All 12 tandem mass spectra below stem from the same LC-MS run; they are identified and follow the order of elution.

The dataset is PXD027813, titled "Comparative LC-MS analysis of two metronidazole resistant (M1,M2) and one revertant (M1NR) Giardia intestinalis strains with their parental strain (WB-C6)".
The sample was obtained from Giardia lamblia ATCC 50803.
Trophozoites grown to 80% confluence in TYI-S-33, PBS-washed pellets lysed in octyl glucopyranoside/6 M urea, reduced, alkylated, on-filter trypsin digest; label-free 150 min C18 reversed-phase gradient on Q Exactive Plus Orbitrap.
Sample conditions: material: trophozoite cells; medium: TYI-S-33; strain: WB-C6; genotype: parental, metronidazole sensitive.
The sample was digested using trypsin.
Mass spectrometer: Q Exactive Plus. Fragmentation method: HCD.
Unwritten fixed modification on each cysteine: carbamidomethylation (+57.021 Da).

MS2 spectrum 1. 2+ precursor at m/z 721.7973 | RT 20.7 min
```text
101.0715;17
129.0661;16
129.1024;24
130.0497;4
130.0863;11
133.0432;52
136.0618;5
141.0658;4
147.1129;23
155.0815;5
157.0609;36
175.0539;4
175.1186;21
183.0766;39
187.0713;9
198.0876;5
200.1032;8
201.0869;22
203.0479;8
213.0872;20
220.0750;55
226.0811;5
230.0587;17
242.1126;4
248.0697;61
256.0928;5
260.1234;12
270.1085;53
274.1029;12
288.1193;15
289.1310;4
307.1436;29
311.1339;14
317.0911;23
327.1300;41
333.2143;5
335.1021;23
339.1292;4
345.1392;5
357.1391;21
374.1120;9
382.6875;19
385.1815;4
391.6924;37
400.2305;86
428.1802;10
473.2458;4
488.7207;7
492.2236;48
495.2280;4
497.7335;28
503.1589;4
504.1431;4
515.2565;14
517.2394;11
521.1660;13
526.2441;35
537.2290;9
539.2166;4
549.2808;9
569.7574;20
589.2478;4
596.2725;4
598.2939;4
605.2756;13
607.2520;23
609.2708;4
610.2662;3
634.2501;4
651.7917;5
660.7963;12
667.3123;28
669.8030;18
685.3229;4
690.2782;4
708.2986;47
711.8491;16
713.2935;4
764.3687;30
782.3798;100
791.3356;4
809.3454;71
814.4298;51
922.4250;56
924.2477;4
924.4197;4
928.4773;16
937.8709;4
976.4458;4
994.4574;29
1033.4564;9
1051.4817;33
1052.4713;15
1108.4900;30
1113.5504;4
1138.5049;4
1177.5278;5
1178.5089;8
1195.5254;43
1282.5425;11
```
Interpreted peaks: 809.3454 y7+, 248.0697 b2+, 922.4250 y8+, 220.0750 a2+, 133.0432 a1+, 492.2236 y4+, 708.2986 y6+, 1195.5254 y11+, 526.2441 y9++, 1051.4817 y9+, 1108.4900 y10+, 307.1436 y2+, 129.1024 y1-H2O+, 607.2520 y5+, 317.0911 b3-H2O+, 147.1129 y1+, 335.1021 b3+, 101.0715 Q immonium, 230.0587 b2-H2O+, 521.1660 b5+, 274.1029 int SGE, 517.2394 y9-H2O++, 130.0863 y1-NH3+, 1033.4564 y9-H2O+, 374.1120 b4-H2O+, 187.0713 int GE, 1178.5089 y11-NH3+, 256.0928 int SGE-H2O, 503.1589 b5-H2O+, 289.1310 y2-H2O+, 634.2501 b6+, 791.3356 y7-H2O+
Leading candidate: CSSGELTTDGQCK (prob. 0.99)
Calculated mass: 1441.5813 Da
Matched intensity: 44%

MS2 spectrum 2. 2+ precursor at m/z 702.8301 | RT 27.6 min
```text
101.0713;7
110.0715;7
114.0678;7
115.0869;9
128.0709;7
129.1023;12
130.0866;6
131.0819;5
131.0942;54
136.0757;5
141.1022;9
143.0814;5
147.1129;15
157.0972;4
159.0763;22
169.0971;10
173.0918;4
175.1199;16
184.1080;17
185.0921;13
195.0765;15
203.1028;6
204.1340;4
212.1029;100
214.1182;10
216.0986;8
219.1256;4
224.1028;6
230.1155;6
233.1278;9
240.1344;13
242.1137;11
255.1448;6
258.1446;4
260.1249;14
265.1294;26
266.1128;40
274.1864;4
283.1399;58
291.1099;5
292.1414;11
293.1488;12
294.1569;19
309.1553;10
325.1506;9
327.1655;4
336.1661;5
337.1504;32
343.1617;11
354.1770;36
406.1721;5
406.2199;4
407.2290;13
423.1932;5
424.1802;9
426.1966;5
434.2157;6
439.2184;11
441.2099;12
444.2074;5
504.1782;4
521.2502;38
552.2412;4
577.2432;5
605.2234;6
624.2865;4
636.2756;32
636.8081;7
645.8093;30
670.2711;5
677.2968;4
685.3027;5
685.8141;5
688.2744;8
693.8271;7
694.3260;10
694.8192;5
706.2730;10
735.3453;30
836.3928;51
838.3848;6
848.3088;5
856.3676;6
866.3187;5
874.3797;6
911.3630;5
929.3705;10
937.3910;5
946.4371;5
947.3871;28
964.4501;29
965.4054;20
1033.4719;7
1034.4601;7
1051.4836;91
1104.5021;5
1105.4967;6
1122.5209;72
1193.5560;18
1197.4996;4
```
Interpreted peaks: 212.1029 b2+, 1051.4836 y9+, 1122.5209 y10+, 283.1399 b3+, 836.3928 y7+, 266.1128 b3-NH3+, 521.2502 y4+, 354.1770 b4+, 636.2756 y5+, 337.1504 b4-NH3+, 645.8093 y12++, 735.3453 y6+, 964.4501 y8+, 265.1294 b3-H2O+, 159.0763 int AS, 1193.5560 y11+, 184.1080 a2+, 175.1199 y1+, 195.0765 b2-NH3+, 240.1344 int PAA, 441.2099 b5+, 169.0971 int PA, 694.3260 p-H2O++ isotope, 115.0869 int AA-CO, 141.1022 int PA-CO, 424.1802 b5-NH3+, 216.0986 int SQ, 1034.4601 y9-NH3+, 693.8271 p-H2O++, 1033.4719 y9-H2O+, 101.0713 Q immonium, 636.8081 y12-H2O++, 434.2157 y3+, 1105.4967 y10-NH3+, 255.1448 a3+, 230.1155 int QT, 131.0819 int AS-CO, 1104.5021 y10-H2O+, 336.1661 b4-H2O+, 946.4371 y8-H2O+, 444.2074 int QTVD, 143.0814 int AA, 327.1655 int PAAS, 274.1864 y2+, 552.2412 b6-NH3+
Leading candidate: NPAASQTVDSCVR (prob. 0.99)
Calculated mass: 1403.6463 Da
Matched intensity: 66%

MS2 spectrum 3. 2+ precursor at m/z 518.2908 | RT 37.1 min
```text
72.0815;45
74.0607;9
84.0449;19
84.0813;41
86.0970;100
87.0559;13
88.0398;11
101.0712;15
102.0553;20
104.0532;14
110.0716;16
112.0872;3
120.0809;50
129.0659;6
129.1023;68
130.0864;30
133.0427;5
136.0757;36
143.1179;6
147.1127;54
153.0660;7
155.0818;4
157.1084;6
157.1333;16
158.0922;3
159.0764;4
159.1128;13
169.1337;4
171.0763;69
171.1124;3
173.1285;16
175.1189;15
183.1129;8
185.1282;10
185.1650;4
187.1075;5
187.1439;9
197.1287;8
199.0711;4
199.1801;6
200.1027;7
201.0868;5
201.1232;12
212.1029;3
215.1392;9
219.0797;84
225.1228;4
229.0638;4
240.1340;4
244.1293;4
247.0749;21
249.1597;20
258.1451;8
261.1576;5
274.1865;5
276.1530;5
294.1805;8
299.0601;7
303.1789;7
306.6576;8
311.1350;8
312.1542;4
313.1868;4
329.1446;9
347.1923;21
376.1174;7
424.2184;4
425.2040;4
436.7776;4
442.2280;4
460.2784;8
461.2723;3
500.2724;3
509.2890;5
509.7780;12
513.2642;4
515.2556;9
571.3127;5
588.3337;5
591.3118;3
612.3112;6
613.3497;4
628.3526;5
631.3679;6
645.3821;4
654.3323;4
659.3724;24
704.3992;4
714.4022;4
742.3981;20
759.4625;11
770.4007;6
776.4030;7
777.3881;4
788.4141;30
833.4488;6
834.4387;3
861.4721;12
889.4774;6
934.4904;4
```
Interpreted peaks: 86.0970 L/I immonium, 129.1023 y1-H2O+, 147.1127 y1+, 120.0809 F immonium, 84.0813 K-NH3 immonium, 130.0864 y1-NH3+, 742.3981 b7+, 87.0559 N immonium, 509.7780 p-NH3++, 294.1805 y2+, 509.2890 p-H2O++, 628.3526 b6+, 714.4022 a7+, 112.0872 R-NH3 immonium
Leading candidate: RPFIGGNFK (prob. 0.90)
Calculated mass: 1034.5661 Da
Matched intensity: 32%
Looks chimeric with: DMEAQIAEK, charge 2, m/z 517.75; its peaks: 247.0749 b2+, 276.1530 y2+, 347.1923 y3+, 376.1174 b3+, 460.2784 y4+, 588.3337 y5+, 659.3724 y6+, 788.4141 y7+

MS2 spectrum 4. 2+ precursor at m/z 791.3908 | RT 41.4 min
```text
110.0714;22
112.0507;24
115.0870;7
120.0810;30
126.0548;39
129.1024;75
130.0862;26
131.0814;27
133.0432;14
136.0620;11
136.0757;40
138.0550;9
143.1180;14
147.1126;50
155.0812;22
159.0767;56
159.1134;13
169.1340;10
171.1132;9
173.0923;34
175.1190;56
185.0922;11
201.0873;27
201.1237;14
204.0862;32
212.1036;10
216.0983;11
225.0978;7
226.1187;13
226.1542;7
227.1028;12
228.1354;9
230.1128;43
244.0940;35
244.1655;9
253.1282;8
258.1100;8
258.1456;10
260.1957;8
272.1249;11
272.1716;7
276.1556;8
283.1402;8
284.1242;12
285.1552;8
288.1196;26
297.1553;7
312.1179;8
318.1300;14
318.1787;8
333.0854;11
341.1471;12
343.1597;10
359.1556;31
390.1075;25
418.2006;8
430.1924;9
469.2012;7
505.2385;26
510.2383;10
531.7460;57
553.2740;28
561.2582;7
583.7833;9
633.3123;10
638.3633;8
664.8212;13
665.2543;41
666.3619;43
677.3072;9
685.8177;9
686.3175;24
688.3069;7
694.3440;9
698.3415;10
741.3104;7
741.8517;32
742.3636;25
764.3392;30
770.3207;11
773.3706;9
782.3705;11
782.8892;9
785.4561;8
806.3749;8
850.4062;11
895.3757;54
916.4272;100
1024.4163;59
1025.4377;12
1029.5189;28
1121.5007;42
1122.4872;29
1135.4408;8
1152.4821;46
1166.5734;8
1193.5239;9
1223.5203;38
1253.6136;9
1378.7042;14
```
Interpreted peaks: 916.4272 y8+, 129.1024 y1-H2O+, 159.0767 b2+, 147.1126 y1+, 666.3619 b7+, 230.1128 b3+, 553.2740 b6+, 1029.5189 y9+, 131.0814 a2+, 130.0862 y1-NH3+, 110.0714 H immonium, 284.1242 int PAD, 782.3705 p-H2O++, 212.1036 b3-H2O+, 258.1456 y2-H2O+, 633.3123 y5+, 1193.5239 b12+, 583.7833 y10++, 782.8892 p-NH3++, 228.1354 int GAV, 1253.6136 y11+, 276.1556 y2+, 638.3633 a7+, 1166.5734 y10+
Leading candidate: TGAVSHLPADDELEK (prob. 0.99)
Calculated mass: 1580.7682 Da
Matched intensity: 31%
Looks chimeric with: SAEAAQEMVCSGADR, charge 2, m/z 791.34; its peaks: 175.1190 y1+, 288.1196 b3+, 359.1556 b4+, 430.1924 b5+, 505.2385 y5+, 764.3392 y7+, 895.3757 y8+, 1024.4163 y9+, 1152.4821 y10+, 1223.5203 y11+

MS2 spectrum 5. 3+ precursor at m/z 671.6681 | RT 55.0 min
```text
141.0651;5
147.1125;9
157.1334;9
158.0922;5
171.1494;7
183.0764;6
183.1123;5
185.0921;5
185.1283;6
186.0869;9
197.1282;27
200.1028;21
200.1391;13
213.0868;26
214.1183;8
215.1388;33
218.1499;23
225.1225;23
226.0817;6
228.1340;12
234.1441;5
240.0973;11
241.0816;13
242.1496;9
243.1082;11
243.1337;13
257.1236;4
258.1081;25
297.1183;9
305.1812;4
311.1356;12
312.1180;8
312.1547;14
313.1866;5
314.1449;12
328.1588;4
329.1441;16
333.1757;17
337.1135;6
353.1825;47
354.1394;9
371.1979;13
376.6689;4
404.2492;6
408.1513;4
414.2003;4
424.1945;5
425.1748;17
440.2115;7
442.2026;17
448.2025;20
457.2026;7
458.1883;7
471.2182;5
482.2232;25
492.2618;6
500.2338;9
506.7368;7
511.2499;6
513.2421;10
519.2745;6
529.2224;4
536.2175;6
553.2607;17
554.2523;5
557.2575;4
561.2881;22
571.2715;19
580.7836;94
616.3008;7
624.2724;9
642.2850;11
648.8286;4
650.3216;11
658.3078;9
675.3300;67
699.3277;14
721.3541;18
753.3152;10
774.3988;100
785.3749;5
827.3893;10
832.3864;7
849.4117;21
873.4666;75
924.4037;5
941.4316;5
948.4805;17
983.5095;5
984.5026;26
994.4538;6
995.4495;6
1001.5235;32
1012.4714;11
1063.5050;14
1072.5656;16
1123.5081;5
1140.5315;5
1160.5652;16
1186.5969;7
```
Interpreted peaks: 774.3988 y7+, 873.4666 y8+, 675.3300 y6+, 353.1825 b3-H2O+, 215.1388 a2+, 1001.5235 y9+, 984.5026 y9-NH3+, 258.1081 int QE, 482.2232 b4-H2O+, 225.1225 b2-H2O+, 218.1499 y2+, 561.2881 y5+, 200.1028 int AQ, 448.2025 y4+, 571.2715 b5+, 553.2607 b5-H2O+, 442.2026 int AQQN, 333.1757 y3+, 1072.5656 y10+, 329.1441 int QEA, 699.3277 b6+, 200.1391 y2-H2O+, 243.1337 b2+, 314.1449 int QNA, 228.1340 int QV, 311.1356 int QEA-H2O, 243.1082 int QN, 240.0973 int QE-H2O, 1012.4714 b9+, 827.3893 b7+, 242.1496 int LQ, 500.2338 b4+, 147.1125 y1+, 186.0869 int NA, 658.3078 y6-NH3+, 214.1183 int VN, 457.2026 int QEAQ, 458.1883 int NLDD, 1186.5969 y11+, 492.2618 y9-H2O++, 995.4495 b9-NH3+, 994.4538 b9-H2O+, 158.0922 int NA-CO, 313.1866 int VVN, 983.5095 y9-H2O+, 941.4316 b8+, 1123.5081 b10-NH3+, 924.4037 b8-NH3+, 1140.5315 b10+, 257.1236 int QQ, 328.1588 int AQQ, 648.8286 y12-H2O++
Leading candidate: ELQEAQQNAQVVNLDDAK (prob. 0.99)
Calculated mass: 2011.9811 Da
Matched intensity: 63%

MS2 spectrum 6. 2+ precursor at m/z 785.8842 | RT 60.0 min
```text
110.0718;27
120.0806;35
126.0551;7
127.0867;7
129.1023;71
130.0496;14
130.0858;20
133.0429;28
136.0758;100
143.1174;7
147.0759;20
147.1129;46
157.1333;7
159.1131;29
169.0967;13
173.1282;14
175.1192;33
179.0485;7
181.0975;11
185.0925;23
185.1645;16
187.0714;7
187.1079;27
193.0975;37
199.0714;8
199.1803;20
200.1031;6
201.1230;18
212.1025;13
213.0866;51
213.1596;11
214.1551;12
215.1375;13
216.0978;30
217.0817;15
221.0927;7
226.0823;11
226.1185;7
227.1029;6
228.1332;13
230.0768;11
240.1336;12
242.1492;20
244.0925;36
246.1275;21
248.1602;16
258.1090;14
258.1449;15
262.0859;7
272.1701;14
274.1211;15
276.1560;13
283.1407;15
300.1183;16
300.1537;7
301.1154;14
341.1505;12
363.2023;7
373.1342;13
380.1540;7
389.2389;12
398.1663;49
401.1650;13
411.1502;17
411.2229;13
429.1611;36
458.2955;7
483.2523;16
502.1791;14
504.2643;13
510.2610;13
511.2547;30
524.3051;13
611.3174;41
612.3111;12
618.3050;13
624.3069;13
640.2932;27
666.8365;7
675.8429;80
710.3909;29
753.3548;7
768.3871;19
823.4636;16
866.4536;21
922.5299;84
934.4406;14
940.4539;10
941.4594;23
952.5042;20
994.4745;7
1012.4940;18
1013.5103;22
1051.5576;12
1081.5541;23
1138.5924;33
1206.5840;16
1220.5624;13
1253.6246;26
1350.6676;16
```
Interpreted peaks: 136.0758 Y immonium, 922.5299 y8+, 675.8429 y12++, 129.1023 y1-H2O+, 147.1129 y1+, 193.0975 a2+, 429.1611 int PDSE, 1138.5924 y10+, 1253.6246 y11+, 130.0858 y1-NH3+, 248.1602 y2+, 300.1183 int PDS, 1350.6676 y12+, 524.3051 y4+, 618.3050 y11-H2O++, 411.2229 y3+, 1051.5576 y9+, 300.1537 int PTT, 666.8365 y12-H2O++, 221.0927 b2+
Leading candidate: GYPDSEPTTVLYTK (prob. 0.99)
Calculated mass: 1569.7563 Da
Matched intensity: 33%

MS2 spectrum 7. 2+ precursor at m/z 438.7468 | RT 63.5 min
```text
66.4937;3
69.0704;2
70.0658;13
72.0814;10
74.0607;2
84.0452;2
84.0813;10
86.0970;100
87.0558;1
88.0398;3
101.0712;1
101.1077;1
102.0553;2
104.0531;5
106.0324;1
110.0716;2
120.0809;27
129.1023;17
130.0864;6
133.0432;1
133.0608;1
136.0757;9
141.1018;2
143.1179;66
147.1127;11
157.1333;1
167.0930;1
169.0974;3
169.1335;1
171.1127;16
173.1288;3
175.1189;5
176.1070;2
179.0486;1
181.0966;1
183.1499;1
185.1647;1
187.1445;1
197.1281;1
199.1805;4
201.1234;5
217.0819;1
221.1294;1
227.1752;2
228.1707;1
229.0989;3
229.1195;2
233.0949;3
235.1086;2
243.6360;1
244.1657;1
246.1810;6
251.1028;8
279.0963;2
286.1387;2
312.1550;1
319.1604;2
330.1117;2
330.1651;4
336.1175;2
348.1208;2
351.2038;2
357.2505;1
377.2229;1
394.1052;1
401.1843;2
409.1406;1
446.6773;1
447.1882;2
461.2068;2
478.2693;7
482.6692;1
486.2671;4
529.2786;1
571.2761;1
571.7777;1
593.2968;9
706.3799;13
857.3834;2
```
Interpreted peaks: 86.0970 L/I immonium, 143.1179 a2+, 129.1023 y1-H2O+, 171.1127 b2+, 706.3799 y6+, 147.1127 y1+, 84.0813 K-NH3 immonium, 72.0814 V immonium, 593.2968 y5+, 478.2693 y4+, 130.0864 y1-NH3+, 246.1810 y2+, 201.1234 int LD-CO, 104.0531 M immonium, 199.1805 int LL-CO, 330.1651 int LDT, 233.0949 int TM, 88.0398 D immonium, 348.1208 int DTM, 74.0607 T immonium, 330.1117 int DTM-H2O, 229.1195 int LD, 461.2068 int LDTM, 447.1882 int DTMV, 227.1752 int LL, 101.1077 K immonium, 377.2229 y3+, 312.1550 int LDT-H2O, 217.0819 int DT, 228.1707 y2-H2O+
Leading candidate: GLLDTMVK (prob. 0.99)
Calculated mass: 875.4786 Da
Matched intensity: 70%

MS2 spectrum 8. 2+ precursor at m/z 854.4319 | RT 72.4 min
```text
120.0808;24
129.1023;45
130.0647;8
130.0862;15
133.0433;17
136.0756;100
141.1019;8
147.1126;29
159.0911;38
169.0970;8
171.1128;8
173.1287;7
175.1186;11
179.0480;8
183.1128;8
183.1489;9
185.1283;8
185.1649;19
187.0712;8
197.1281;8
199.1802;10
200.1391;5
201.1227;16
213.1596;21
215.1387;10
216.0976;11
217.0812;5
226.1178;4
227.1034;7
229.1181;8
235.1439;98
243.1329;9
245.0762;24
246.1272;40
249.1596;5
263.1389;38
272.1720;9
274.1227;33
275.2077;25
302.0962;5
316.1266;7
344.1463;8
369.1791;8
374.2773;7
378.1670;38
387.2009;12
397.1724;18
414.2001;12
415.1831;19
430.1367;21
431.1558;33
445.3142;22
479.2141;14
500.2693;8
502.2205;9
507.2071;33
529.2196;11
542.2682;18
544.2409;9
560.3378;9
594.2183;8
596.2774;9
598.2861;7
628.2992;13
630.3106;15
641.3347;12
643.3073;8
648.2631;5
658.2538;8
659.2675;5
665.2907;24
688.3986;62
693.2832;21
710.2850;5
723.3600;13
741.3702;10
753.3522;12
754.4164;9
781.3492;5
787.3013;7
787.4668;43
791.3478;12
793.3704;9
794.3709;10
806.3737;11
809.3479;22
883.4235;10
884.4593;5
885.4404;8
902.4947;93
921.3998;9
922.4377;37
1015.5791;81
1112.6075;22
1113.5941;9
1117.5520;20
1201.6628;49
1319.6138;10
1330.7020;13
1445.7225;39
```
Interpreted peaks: 136.0756 Y immonium, 235.1439 a2+, 902.4947 y9+, 1015.5791 y10+, 688.3986 y7+, 1201.6628 y11+, 129.1023 y1-H2O+, 787.4668 y8+, 1445.7225 y13+, 263.1389 b2+, 378.1670 b3+, 159.0911 W immonium, 431.1558 int DEW, 507.2071 b4+, 147.1126 y1+, 275.2077 y2+, 245.0762 int DE, 665.2907 a5+, 445.3142 y4+, 693.2832 b5+, 201.1227 int ID-CO, 130.0862 y1-NH3+, 479.2141 a4+, 1330.7020 y12+, 723.3600 y13++, 806.3737 b6+, 544.2409 int DEWI, 560.3378 y5+, 921.3998 b7+, 344.1463 int VDE, 187.0712 int AD, 229.1181 int ID, 171.1128 int AV, 316.1266 int EW, 374.2773 y3+, 217.0812 int DE-CO
Leading candidate: YVDEWIDVGADAVKK (prob. 0.99)
Calculated mass: 1706.8516 Da
Matched intensity: 59%

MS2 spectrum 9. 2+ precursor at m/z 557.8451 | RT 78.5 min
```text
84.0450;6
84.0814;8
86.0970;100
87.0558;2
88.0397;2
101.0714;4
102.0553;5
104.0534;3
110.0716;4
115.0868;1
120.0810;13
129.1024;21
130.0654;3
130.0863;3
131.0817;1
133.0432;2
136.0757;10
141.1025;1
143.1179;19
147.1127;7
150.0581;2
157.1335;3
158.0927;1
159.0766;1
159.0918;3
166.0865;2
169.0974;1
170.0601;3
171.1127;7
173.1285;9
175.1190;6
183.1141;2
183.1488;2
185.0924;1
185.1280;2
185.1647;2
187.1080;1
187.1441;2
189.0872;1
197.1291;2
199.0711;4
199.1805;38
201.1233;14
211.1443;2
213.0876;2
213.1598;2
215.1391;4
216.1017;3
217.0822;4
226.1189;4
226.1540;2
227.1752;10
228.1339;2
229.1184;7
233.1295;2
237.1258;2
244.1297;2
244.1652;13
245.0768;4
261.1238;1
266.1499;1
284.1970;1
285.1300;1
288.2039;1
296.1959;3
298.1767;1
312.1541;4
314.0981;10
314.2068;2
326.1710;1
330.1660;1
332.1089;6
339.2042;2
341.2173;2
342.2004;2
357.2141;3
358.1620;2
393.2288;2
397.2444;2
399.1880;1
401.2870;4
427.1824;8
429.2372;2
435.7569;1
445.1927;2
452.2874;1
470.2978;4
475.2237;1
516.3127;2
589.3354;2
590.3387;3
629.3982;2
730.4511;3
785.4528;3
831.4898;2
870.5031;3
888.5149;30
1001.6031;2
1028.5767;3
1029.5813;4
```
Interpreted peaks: 86.0970 L/I immonium, 199.1805 a2+, 888.5149 y8+, 143.1179 int IG-CO, 201.1233 int ID-CO, 227.1752 b2+, 171.1127 int IG, 229.1184 int ID, 175.1190 y1+, 401.2870 y3+, 215.1391 int TI, 312.1541 int TID-H2O, 357.2141 y6-NH3++, 870.5031 y8-H2O+, 730.4511 y6+, 187.1441 int TI-CO, 516.3127 y4+, 629.3982 y5+, 831.4898 y7+, 88.0397 D immonium, 197.1291 int TI-H2O, 342.2004 int IDL, 1001.6031 y9+, 435.7569 y8-H2O++, 284.1970 b3+, 131.0817 int GT-CO, 159.0766 int GT, 158.0927 y1-NH3+, 330.1660 int TID, 288.2039 y2+
Leading candidate: LIGTTIDLLR (prob. 0.99)
Calculated mass: 1113.6758 Da
Matched intensity: 53%

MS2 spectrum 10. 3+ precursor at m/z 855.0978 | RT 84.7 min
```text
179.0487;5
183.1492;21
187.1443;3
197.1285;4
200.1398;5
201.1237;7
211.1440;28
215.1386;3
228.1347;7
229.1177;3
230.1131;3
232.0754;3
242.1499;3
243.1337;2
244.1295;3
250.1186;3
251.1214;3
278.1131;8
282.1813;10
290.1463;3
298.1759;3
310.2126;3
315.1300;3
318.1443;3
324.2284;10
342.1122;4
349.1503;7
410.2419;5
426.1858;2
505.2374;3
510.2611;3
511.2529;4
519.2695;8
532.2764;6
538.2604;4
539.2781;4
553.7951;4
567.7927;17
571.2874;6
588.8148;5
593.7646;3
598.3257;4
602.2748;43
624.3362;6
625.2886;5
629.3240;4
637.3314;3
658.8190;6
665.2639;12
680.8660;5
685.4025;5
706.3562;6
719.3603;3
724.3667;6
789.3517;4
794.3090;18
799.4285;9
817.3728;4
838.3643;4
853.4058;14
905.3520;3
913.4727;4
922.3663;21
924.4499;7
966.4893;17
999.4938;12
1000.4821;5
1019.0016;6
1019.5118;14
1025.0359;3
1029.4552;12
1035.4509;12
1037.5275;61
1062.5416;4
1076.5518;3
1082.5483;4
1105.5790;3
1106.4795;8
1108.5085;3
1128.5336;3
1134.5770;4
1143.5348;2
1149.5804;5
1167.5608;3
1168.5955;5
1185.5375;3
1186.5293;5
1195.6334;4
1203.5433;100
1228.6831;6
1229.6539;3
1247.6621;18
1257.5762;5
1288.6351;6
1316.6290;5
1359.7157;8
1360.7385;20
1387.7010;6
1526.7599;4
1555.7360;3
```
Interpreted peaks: 1203.5433 y10+, 1037.5275 b10+, 602.2748 y10++, 211.1440 int PL, 183.1492 int PL-CO, 922.3663 y7+, 1360.7385 b13+, 1247.6621 b12+, 794.3090 y6+, 966.4893 b9+, 567.7927 b11++, 853.4058 b8+, 1019.5118 b10-H2O+, 665.2639 y5+, 1035.4509 y8+, 282.1813 int LAP, 324.2284 int PLL, 519.2695 b10++, 1106.4795 y9+, 201.1237 b2+, 624.3362 b12++, 658.8190 y11++, 706.3562 b7-H2O+, 724.3667 b7+, 625.2886 b6+, 410.2419 int PALQ, 1316.6290 y11+, 1186.5293 y10-NH3+, 539.2781 int PALQE, 1134.5770 b11+, 538.2604 b5+, 1526.7599 y13+, 905.3520 y7-NH3+, 505.2374 y4+, 1229.6539 b12-H2O+, 1185.5375 y10-H2O+, 229.1177 int VE, 510.2611 b10-H2O++, 242.1499 int LQ, 215.1386 int EL-CO, 593.7646 y10-NH3++, 290.1463 y2+, 243.1337 int EL
Leading candidate: LSEAHSVELAPLLPALQECTNDR (prob. 0.99)
Calculated mass: 2562.2748 Da
Matched intensity: 68%

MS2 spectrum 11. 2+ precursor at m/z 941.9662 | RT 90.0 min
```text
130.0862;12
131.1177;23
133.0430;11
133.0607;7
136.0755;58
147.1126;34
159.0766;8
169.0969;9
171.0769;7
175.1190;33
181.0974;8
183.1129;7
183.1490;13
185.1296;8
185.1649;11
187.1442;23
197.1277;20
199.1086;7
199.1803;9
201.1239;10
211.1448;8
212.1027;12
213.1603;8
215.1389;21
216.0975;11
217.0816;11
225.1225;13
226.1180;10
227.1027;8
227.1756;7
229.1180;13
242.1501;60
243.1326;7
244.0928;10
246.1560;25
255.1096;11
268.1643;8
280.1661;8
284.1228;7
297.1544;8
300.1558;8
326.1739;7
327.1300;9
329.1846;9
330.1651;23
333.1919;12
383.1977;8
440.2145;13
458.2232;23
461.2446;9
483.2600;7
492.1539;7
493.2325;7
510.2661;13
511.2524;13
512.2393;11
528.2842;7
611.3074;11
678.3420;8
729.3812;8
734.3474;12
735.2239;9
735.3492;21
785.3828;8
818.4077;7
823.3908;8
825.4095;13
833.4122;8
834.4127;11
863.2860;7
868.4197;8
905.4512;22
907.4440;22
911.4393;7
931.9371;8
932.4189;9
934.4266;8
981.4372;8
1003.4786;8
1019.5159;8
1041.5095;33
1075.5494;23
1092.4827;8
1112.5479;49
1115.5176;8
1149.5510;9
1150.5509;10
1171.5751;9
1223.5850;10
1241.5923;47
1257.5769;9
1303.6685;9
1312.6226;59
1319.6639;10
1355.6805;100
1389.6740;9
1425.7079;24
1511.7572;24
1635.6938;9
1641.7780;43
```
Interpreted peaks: 242.1501 b2+, 1312.6226 y12+, 136.0755 Y immonium, 1112.5479 y10+, 1241.5923 y11+, 1641.7780 y15+, 147.1126 y1+, 1041.5095 y9+, 1425.7079 y13+, 458.2232 b4+, 330.1651 int SEL, 225.1225 b2-NH3+, 825.4095 b8-NH3+, 440.2145 b4-H2O+, 130.0862 y1-NH3+, 611.3074 y5+, 201.1239 y2-NH3+, 1223.5850 y11-H2O+, 329.1846 b3+
Leading candidate: LQSELAEATDTIETYAK (prob. 0.99)
Calculated mass: 1881.9208 Da
Matched intensity: 36%

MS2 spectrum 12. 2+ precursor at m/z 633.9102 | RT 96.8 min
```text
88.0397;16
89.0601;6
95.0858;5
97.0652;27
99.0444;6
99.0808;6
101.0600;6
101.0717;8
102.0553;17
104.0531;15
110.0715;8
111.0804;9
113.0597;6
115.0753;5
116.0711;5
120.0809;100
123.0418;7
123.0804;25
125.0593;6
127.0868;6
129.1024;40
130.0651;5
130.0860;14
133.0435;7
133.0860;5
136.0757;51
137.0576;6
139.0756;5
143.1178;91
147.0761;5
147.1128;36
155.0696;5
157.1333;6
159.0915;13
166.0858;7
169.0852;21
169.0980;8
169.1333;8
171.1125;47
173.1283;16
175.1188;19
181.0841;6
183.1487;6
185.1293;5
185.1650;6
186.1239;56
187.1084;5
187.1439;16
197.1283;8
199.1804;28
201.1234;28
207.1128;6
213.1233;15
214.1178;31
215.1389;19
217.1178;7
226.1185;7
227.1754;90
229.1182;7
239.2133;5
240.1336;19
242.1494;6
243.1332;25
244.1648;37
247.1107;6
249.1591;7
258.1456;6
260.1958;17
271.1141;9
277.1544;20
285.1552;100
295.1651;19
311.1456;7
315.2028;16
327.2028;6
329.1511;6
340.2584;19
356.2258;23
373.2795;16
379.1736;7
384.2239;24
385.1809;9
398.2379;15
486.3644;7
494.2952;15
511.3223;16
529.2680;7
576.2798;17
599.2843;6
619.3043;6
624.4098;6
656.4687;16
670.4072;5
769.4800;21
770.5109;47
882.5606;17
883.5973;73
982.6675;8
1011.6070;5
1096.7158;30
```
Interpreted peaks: 285.1552 b3+, 143.1178 a2+, 883.5973 y8+, 171.1125 b2+, 770.5109 y7+, 129.1024 y1-H2O+, 147.1128 y1+, 1096.7158 y10+, 384.2239 b4+, 356.2258 a4+, 340.2584 int LLL, 260.1958 y2+, 656.4687 y6+, 373.2795 y3+, 398.2379 int INGL, 130.0860 y1-NH3+, 982.6675 y9+, 486.3644 y4+, 327.2028 int NVI
Leading candidate: AVNVINGLLLLK (prob. 0.99)
Calculated mass: 1265.8071 Da
Matched intensity: 35%
Looks chimeric with: GSLEIVELLAPK, charge 2, m/z 634.88; its peaks: 244.1648 y2+, 258.1456 b3+, 315.2028 y3+, 769.4800 y7+, 882.5606 y8+, 1011.6070 y9+